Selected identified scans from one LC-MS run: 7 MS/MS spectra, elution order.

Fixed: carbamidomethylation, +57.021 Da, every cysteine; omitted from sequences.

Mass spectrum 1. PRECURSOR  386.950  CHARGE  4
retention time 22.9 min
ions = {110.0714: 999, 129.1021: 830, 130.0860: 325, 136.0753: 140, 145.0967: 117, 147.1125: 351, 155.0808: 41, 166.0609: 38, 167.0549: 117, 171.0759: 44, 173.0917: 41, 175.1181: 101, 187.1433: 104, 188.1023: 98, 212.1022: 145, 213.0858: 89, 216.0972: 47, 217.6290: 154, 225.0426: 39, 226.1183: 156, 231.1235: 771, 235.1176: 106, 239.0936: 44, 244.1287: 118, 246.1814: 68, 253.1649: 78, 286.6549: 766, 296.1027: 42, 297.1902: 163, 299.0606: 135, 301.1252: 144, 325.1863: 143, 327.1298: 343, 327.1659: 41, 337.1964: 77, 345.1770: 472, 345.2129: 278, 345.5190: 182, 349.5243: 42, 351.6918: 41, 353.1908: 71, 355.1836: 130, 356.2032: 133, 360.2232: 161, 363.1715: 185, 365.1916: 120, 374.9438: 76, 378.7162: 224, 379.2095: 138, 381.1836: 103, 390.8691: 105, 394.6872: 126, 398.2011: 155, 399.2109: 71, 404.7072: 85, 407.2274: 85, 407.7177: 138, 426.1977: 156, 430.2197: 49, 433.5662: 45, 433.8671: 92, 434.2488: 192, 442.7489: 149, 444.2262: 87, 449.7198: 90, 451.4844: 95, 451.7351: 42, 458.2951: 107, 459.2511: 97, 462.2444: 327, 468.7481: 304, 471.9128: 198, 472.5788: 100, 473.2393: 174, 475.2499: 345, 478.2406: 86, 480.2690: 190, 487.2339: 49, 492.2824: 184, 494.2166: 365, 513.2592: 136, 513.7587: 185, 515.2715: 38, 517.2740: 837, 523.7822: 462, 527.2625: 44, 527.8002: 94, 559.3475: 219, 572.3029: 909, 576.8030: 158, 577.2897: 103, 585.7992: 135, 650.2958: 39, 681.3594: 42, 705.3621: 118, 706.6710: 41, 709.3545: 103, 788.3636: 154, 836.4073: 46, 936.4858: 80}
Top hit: MDKHPGGLHPDNVK
Chance of being right: 0.90
Runners-up: nothing close
Modifications: none; Bond coverage: 11 of 13; From protein: Cyclin-dependent kinase 14 (CDK14, O94921); Residues: 221-234; Species: Homo sapiens; Precursor neutral mass: 1543.771 Da
Marked peaks:
m/z 110.07: immonium H
m/z 129.10: y1-H2O
m/z 130.09: y1-NH3
m/z 147.11: y1
m/z 212.10: PGG internal
m/z 246.18: y2
m/z 286.65: y5²⁺
m/z 325.19: PGGL internal
m/z 327.13: PDN internal
m/z 355.18: y6²⁺
m/z 360.22: y3
m/z 365.19: GGLH internal
m/z 390.87: y11³⁺
m/z 426.20: PDNV internal
m/z 433.57: y12³⁺
m/z 433.87: b12³⁺
m/z 462.24: PGGLH internal
m/z 468.75: y9²⁺
m/z 471.91: y13³⁺
m/z 475.25: y4
m/z 478.24: DKHP internal
m/z 487.23: b9²⁺
m/z 494.22: b4-H2O
m/z 517.27: y10²⁺
m/z 572.30: y5
m/z 576.80: y11-H2O²⁺
m/z 577.29: y11-NH3²⁺
m/z 585.80: y11²⁺
m/z 650.30: b12²⁺
m/z 709.35: y6
m/z 836.41: b8
m/z 936.49: y9

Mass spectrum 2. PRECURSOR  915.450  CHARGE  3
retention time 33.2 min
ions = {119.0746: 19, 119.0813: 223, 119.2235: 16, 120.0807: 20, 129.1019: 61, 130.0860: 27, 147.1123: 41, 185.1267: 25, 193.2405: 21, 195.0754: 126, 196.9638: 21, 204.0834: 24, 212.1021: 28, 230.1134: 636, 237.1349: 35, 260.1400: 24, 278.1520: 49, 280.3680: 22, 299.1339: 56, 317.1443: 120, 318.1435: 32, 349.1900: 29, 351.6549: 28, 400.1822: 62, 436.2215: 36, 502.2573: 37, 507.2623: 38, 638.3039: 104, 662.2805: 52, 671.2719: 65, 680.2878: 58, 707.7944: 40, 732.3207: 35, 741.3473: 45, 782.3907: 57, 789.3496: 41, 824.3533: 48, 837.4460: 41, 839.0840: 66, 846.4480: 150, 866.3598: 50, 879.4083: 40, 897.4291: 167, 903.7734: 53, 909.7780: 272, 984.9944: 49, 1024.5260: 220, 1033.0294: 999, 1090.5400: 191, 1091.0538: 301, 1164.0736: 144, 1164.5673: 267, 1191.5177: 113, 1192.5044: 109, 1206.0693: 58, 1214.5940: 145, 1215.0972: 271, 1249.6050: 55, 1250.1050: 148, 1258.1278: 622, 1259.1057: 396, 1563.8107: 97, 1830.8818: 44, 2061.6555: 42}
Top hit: TQSTFDPFEKPANQVKRVHSENNA
Chance of being right: 0.90
Runners-up: nothing close
Modifications: none; Bond coverage: 9 of 23; From protein: Cyclin-dependent kinase 14 (CDK14, O94921); Residues: 76-99; Species: Homo sapiens; Precursor neutral mass: 2743.328 Da
Marked peaks:
m/z 120.08: immonium F
m/z 212.10: b2-H2O
m/z 230.11: b2
m/z 237.13: VH internal
m/z 299.13: b3-H2O
m/z 317.14: b3
m/z 318.14: y3
m/z 400.18: b4-H2O
m/z 662.28: b6-H2O
m/z 671.27: y6
m/z 680.29: b6
m/z 782.39: y14²⁺
m/z 837.45: y15-H2O²⁺
m/z 839.08: y22³⁺
m/z 846.45: y15²⁺
m/z 909.78: p-NH3³⁺
m/z 1024.53: y18-NH3²⁺
m/z 1033.03: y18²⁺
m/z 1090.54: y19²⁺
m/z 1164.07: y20²⁺
m/z 1164.57: y20²⁺ isotope
m/z 1206.07: y21-NH3²⁺
m/z 1214.59: y21²⁺
m/z 1215.10: y21²⁺ isotope
m/z 1249.61: y22-NH3²⁺
m/z 1250.11: y22-NH3²⁺ isotope
m/z 1258.13: y22²⁺
m/z 1563.81: y14

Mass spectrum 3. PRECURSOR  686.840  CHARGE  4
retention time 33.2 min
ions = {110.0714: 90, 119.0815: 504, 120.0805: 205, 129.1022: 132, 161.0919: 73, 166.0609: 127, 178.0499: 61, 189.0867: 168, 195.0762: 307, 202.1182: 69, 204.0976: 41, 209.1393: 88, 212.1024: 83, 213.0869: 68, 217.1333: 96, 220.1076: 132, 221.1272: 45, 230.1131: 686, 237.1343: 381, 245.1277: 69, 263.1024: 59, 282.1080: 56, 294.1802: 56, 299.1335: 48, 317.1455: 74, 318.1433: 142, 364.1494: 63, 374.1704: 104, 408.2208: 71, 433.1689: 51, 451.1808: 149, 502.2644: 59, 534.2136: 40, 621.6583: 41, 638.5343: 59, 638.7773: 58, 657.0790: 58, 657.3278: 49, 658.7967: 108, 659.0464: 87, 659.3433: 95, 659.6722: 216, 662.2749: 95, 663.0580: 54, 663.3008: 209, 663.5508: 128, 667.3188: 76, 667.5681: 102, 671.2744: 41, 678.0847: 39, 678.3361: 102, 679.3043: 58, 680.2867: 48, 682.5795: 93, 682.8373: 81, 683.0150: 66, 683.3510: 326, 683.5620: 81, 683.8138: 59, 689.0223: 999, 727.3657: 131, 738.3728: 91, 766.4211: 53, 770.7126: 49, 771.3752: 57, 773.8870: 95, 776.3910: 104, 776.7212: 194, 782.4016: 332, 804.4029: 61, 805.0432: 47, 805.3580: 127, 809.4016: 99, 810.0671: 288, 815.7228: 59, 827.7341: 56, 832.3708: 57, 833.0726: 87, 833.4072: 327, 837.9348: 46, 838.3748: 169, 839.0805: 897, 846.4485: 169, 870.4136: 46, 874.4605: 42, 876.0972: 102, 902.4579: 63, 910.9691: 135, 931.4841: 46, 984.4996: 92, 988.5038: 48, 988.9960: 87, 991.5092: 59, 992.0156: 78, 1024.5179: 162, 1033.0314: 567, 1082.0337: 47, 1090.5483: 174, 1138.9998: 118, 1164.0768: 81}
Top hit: TQSTFDPFEKPANQVKRVHSENNA
Chance of being right: 0.99
Runners-up: nothing close
Modifications: none; Bond coverage: 13 of 23; From protein: Cyclin-dependent kinase 14 (CDK14, O94921); Residues: 76-99; Species: Homo sapiens; Precursor neutral mass: 2743.331 Da
Marked peaks:
m/z 110.07: immonium H
m/z 120.08: immonium F
m/z 161.09: ST-CO internal
m/z 189.09: ST internal
m/z 202.12: a2
m/z 204.10: y2
m/z 209.14: VH-CO internal
m/z 212.10: b2-H2O
m/z 213.09: b2-NH3
m/z 217.13: PF-CO internal
m/z 230.11: b2
m/z 237.13: VH internal
m/z 245.13: PF internal
m/z 263.10: FD internal
m/z 299.13: b3-H2O
m/z 317.15: b3
m/z 318.14: y3
m/z 364.15: TFD internal
m/z 374.17: PFE internal
m/z 451.18: STFD internal
m/z 502.26: PFEK internal
m/z 534.21: y5
m/z 662.27: b6-H2O
m/z 671.27: y6
m/z 680.29: b6
m/z 682.58: p-NH3⁴⁺
m/z 689.02: y18³⁺
m/z 727.37: y19³⁺
m/z 773.89: y14-NH3²⁺
m/z 776.39: y20³⁺
m/z 776.72: y20³⁺ isotope
m/z 782.40: y14²⁺
m/z 810.07: y21³⁺
m/z 837.93: y15-NH3²⁺
m/z 839.08: y22³⁺
m/z 846.45: y15²⁺
m/z 902.46: y16-NH3²⁺
m/z 910.97: y16²⁺
m/z 984.50: y17²⁺
m/z 1024.52: y18-NH3²⁺
m/z 1033.03: y18²⁺
m/z 1082.03: y19-NH3²⁺
m/z 1090.55: y19²⁺
m/z 1164.08: y20²⁺

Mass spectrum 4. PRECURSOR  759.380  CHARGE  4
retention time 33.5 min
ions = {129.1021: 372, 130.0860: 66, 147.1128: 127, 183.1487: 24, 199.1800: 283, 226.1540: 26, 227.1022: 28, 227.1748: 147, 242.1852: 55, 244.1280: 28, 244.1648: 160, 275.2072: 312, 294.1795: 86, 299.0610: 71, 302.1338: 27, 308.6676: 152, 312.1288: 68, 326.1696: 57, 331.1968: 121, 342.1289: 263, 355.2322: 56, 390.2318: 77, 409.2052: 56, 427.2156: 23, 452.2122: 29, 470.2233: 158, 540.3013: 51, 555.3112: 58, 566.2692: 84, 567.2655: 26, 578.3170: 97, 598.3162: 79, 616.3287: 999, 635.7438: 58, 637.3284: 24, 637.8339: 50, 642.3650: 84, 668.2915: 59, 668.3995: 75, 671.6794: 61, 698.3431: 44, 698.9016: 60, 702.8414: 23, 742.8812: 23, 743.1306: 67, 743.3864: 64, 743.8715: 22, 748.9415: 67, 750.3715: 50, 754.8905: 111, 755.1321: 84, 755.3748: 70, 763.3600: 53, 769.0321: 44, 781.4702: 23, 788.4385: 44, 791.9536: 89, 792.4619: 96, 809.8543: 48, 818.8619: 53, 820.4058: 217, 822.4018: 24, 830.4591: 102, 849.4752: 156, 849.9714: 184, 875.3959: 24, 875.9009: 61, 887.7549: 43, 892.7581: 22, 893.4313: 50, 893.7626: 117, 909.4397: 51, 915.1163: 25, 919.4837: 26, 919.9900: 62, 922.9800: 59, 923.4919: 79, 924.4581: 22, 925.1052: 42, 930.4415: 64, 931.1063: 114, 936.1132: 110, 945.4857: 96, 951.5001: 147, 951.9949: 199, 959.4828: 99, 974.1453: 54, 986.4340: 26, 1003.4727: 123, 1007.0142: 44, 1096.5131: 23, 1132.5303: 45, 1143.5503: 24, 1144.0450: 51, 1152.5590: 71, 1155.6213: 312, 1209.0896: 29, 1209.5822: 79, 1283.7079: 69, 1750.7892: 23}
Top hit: [+42.0106]-TKMSTRNCQGMDSVIKPLDTIPEDKK
Chance of being right: 0.90
Runners-up: nothing close
Modifications: acetylation on the N-terminus; Bond coverage: 11 of 25; From protein: Cyclin-dependent kinase 14 (CDK14, O94921); Residues: 45-70; Species: Homo sapiens; Precursor neutral mass: 3033.491 Da
Marked peaks:
m/z 129.10: y1-H2O
m/z 130.09: y1-NH3
m/z 147.11: y1
m/z 244.16: a2
m/z 275.21: y2
m/z 302.13: DSV internal
m/z 308.67: y5²⁺
m/z 326.17: PLD internal
m/z 342.13: PED internal
m/z 390.23: y3
m/z 427.22: PLDT internal
m/z 470.22: PEDK internal
m/z 540.30: PLDTI internal
m/z 578.32: y10²⁺
m/z 598.32: y5-H2O
m/z 616.33: y5
m/z 642.37: y11²⁺
m/z 698.90: y12²⁺
m/z 755.13: p-NH3⁴⁺
m/z 791.95: y14²⁺
m/z 792.46: y14²⁺ isotope
m/z 830.46: y7
m/z 849.48: y15²⁺
m/z 849.97: y15²⁺ isotope
m/z 945.49: y8
m/z 1155.62: y10
m/z 1283.71: y11

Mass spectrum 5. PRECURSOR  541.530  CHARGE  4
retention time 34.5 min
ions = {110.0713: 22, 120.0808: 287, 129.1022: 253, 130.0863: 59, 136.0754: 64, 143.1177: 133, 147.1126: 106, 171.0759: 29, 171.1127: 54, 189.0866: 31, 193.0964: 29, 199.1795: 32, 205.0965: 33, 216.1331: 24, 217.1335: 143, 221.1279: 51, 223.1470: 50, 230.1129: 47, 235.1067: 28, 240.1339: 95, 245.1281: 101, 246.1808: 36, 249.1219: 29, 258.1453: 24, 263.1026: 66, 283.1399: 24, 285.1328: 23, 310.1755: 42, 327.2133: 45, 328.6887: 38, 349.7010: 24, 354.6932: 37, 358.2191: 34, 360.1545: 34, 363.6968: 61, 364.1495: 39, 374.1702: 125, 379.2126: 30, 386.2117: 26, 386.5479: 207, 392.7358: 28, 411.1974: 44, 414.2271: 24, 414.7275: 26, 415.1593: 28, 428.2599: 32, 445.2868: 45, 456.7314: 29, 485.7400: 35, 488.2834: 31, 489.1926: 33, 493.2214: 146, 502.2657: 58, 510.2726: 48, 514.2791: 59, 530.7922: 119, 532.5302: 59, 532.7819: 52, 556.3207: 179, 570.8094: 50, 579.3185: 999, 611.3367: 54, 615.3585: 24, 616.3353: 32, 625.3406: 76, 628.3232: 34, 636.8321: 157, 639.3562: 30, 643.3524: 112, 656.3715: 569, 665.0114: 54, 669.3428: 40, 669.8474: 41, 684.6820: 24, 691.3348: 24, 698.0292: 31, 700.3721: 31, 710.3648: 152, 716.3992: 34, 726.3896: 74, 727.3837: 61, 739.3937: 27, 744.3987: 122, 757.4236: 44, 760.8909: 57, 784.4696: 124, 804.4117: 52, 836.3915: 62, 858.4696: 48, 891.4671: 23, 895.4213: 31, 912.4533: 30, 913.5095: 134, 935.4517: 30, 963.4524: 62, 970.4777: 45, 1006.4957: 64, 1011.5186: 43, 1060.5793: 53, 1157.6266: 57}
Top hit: [+42.0106]-QRTQSTFDPFEKPANQVK
Chance of being right: 0.90
Runners-up: nothing close
Modifications: acetylation on the N-terminus; Bond coverage: 14 of 17; From protein: Cyclin-dependent kinase 14 (CDK14, O94921); Residues: 74-91; Species: Homo sapiens; Precursor neutral mass: 2162.091 Da
Marked peaks:
m/z 120.08: immonium F
m/z 129.10: y1-H2O
m/z 130.09: y1-NH3
m/z 147.11: y1
m/z 171.08: b1
m/z 189.09: ST internal
m/z 217.13: PF-CO internal
m/z 221.13: TF-CO internal
m/z 230.11: TQ internal
m/z 235.11: FD-CO internal
m/z 240.13: EK-H2O internal
m/z 245.13: PF internal
m/z 246.18: y2
m/z 249.12: TF internal
m/z 258.15: EK internal
m/z 263.10: FD internal
m/z 283.14: PAN internal
m/z 328.69: y6²⁺
m/z 360.15: FDP internal
m/z 364.15: TFD internal
m/z 374.17: PFE internal
m/z 386.21: RTQ internal
m/z 386.55: y10³⁺
m/z 392.74: y7²⁺
m/z 411.20: b3-NH3
m/z 488.28: y4
m/z 502.27: PFEK internal
m/z 530.79: y9²⁺
m/z 570.81: y10-NH3²⁺
m/z 579.32: y10²⁺
m/z 628.32: y11-NH3²⁺
m/z 636.83: y11²⁺
m/z 656.37: y6
m/z 665.01: y17³⁺
m/z 710.36: y12²⁺
m/z 760.89: y13²⁺
m/z 784.47: y7
m/z 804.41: y14²⁺
m/z 895.42: b15²⁺
m/z 913.51: y8
m/z 1060.58: y9
m/z 1157.63: y10

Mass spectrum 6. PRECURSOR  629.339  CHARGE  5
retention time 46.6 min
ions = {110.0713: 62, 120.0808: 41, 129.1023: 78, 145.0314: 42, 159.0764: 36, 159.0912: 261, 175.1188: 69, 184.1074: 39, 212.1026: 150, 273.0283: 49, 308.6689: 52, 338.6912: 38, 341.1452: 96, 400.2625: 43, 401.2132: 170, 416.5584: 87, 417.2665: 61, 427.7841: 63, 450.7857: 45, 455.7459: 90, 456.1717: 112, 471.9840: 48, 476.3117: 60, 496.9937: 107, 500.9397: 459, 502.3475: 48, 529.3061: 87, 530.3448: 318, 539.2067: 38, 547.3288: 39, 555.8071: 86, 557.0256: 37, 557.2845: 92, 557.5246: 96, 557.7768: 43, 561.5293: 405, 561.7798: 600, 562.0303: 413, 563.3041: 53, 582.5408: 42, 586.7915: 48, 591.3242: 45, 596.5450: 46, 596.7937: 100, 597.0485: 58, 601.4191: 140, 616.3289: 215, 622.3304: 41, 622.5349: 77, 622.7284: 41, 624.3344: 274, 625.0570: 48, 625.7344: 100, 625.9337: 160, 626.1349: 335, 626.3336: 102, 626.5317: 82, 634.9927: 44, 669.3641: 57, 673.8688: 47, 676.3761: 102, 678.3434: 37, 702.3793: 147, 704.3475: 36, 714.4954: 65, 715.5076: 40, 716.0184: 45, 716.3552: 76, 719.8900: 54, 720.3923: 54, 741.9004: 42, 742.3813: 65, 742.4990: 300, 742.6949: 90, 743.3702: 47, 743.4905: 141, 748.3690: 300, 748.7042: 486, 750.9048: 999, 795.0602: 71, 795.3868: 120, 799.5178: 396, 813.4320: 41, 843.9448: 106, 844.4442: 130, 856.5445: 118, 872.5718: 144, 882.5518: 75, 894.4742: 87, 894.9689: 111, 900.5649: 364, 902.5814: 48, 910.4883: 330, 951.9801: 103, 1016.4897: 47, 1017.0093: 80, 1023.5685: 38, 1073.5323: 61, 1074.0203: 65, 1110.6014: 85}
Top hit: RIFLVLGTPNEDTWPGVHSLPHFKPER
Chance of being right: 0.99
Runners-up: nothing close
Modifications: none; Bond coverage: 20 of 26; From protein: Cyclin-dependent kinase 14 (CDK14, O94921); Residues: 344-370; Species: Homo sapiens; Precursor neutral mass: 3141.659 Da
Marked peaks:
m/z 110.07: immonium H
m/z 120.08: immonium F
m/z 159.08: GT internal
m/z 159.09: immonium W
m/z 175.12: y1
m/z 184.11: PN-CO internal
m/z 212.10: PN internal
m/z 338.69: y5²⁺
m/z 341.15: PNE internal
m/z 400.26: b7²⁺
m/z 401.21: y3
m/z 416.56: y10³⁺
m/z 450.79: b8²⁺
m/z 455.75: y7²⁺
m/z 456.17: PNED internal
m/z 500.94: y13³⁺
m/z 502.35: a4
m/z 529.31: y4
m/z 530.34: b4
m/z 547.33: b10-H2O²⁺
m/z 555.81: y9²⁺
m/z 591.32: PGVHSL internal
m/z 624.33: y10²⁺
m/z 625.73: p-H2O⁵⁺
m/z 625.93: p-NH3⁵⁺
m/z 626.13: p-NH3⁵⁺ isotope
m/z 626.33: p-NH3⁵⁺ 2nd isotope
m/z 626.53: p-NH3⁵⁺ 3rd isotope
m/z 634.99: y16³⁺
m/z 669.36: b12-H2O²⁺
m/z 673.87: y11²⁺
m/z 676.38: y5
m/z 702.38: y12²⁺
m/z 716.02: y18³⁺
m/z 716.36: y18³⁺ isotope
m/z 719.89: b13-H2O²⁺
m/z 720.39: b13-H2O²⁺ isotope
m/z 741.90: y13-H2O²⁺
m/z 742.50: b6
m/z 748.37: y19³⁺
m/z 748.70: y19³⁺ isotope
m/z 750.90: y13²⁺
m/z 799.52: b7
m/z 813.43: y6
m/z 843.94: y14²⁺
m/z 844.44: y14²⁺ isotope
m/z 872.57: a8
m/z 882.55: b8-H2O
m/z 894.47: y15²⁺
m/z 894.97: y15²⁺ isotope
m/z 900.56: b8
m/z 910.49: y7
m/z 951.98: y16²⁺
m/z 1023.57: y8
m/z 1073.53: y18²⁺
m/z 1110.60: y9

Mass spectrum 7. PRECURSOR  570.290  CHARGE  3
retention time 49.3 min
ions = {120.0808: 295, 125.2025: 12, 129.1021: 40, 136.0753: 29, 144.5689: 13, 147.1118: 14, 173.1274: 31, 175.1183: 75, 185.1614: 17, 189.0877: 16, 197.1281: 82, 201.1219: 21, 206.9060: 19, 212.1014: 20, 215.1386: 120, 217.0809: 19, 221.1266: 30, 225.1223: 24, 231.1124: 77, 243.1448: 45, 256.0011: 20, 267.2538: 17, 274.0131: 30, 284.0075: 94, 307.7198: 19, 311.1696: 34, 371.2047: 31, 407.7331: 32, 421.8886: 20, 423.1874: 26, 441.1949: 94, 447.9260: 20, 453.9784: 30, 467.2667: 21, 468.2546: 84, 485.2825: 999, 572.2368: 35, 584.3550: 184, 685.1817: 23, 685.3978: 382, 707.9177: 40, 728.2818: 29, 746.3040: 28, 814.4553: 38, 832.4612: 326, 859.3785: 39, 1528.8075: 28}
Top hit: ELTDMSSIFTVPNVR
Chance of being right: 0.90
Runners-up: nothing close
Modifications: none; Bond coverage: 5 of 14; From protein: Cyclin-dependent kinase 14 (CDK14, O94921); Residues: 428-442; Species: Homo sapiens; Precursor neutral mass: 1707.848 Da
Marked peaks:
m/z 120.08: immonium F
m/z 173.13: SI-CO internal
m/z 175.12: y1
m/z 189.09: TD-CO internal
m/z 197.13: VP internal
m/z 201.12: SI internal
m/z 212.10: PN internal
m/z 215.14: a2
m/z 217.08: TD internal
m/z 225.12: b2-H2O
m/z 243.14: y4²⁺
m/z 311.17: VPN internal
m/z 371.20: y3-NH3
m/z 407.73: y7-H2O²⁺
m/z 441.19: b4-H2O
m/z 468.25: y4-NH3
m/z 485.28: y4
m/z 572.24: b5-H2O
m/z 584.36: y5
m/z 685.40: y6
m/z 746.30: b7-H2O
m/z 814.46: y7-H2O
m/z 832.46: y7
m/z 859.38: b8-H2O

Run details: The biological material was derived from Homo sapiens. Frag. method: HCD.